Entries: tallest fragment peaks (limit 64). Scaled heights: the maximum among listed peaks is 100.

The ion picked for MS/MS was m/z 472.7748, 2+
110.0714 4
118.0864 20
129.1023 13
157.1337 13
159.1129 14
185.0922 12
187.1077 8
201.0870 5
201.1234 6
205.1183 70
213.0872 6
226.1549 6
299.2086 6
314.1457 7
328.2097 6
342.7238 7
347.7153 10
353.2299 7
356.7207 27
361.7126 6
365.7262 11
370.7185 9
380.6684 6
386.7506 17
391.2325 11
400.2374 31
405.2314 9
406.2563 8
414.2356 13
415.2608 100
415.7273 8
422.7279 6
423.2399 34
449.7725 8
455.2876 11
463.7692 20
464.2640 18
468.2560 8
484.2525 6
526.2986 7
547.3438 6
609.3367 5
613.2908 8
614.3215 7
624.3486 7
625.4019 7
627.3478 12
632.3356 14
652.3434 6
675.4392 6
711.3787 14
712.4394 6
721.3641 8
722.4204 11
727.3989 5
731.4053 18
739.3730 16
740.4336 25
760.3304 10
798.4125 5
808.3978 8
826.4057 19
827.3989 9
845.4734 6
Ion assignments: [(118.0864, "y1"), (187.1077, "y2-H2O"), (201.1234, "internal IS"), (205.1183, "y2"), (226.1549, "internal PK"), (361.7126, "b7-H2O++"), (370.7185, "b7++"), (386.7506, "y7++"), (405.2314, "b8-H2O++"), (406.2563, "y8-H2O++"), (414.2356, "b8++"), (415.2608, "y8++"), (463.7692, "precursor-H2O++"), (464.2640, "precursor-NH3++"), (526.2986, "b5"), (547.3438, "y5"), (609.3367, "b6-H2O"), (627.3478, "b6"), (675.4392, "y6"), (712.4394, "a7"), (722.4204, "b7-H2O"), (740.4336, "b7")]
Hits:
#1 DGPKKTISV, firm, 99%
Chemical formula: C41H73N11O14 | Calculated mass: 943.5338 Da | Error: +1.3 ppm

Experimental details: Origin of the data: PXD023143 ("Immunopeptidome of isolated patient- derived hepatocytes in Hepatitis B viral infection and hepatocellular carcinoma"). Sample organism: Homo sapiens. Sample conditions: extract: HLA-I bound peptides (immunoprecipitation). The samples were not digested with a protease. Acquisition: HCD on Orbitrap Fusion Lumos.